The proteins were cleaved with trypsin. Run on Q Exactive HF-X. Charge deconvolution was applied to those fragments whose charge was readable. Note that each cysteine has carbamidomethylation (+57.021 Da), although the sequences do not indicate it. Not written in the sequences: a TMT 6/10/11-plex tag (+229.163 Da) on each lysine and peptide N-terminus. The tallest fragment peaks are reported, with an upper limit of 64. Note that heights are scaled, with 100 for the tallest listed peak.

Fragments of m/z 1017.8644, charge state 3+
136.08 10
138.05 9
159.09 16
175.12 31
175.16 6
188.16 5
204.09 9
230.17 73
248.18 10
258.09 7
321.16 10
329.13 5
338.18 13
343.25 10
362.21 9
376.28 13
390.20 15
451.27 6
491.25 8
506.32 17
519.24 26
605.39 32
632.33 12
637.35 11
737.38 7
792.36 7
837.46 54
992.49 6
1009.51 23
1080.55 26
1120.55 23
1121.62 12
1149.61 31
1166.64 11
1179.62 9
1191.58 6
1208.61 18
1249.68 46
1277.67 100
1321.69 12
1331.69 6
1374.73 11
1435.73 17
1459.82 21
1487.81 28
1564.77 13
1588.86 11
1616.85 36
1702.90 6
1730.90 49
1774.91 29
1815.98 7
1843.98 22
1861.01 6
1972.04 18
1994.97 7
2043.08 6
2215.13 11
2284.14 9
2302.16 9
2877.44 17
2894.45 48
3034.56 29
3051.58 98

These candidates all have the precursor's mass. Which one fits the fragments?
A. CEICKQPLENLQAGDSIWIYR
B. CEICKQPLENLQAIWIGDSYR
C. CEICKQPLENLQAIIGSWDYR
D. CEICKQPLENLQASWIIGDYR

A, sequence CEICKQPLENLQAGDSIWIYR.

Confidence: high, 99%
Fragment annotation: immonium Y at 136.08, immonium W at 159.09, y1+ at 175.12, tag ion at 230.17, y2-NH3+ at 321.16, y2+ at 338.18, a1+ at 362.21, b1+ at 390.20, y3+ at 451.27, a2+ at 491.25, b2+ at 519.24, b3+ at 632.33, y4+ at 637.35, b4+ at 792.36, y6+ at 837.46, y8-NH3+ at 992.49, y8+ at 1009.51, y9+ at 1080.55, y17-H2O++ at 1121.62, b5+ at 1149.61, y10-NH3+ at 1191.58, y10+ at 1208.61, a6+ at 1249.68, b6+ at 1277.67, y11+ at 1321.69, y20++ at 1331.69, b7+ at 1374.73, y12+ at 1435.73, a8+ at 1459.82, b8+ at 1487.81, y13+ at 1564.77, a9+ at 1588.86, b9+ at 1616.85, a10+ at 1702.90, b10+ at 1730.90, y15+ at 1774.91, a11+ at 1815.98, b11+ at 1843.98, b12+ at 1972.04, b13+ at 2043.08, b15+ at 2215.13, b16-H2O+ at 2284.14, b16+ at 2302.16, precursor+ at 3051.58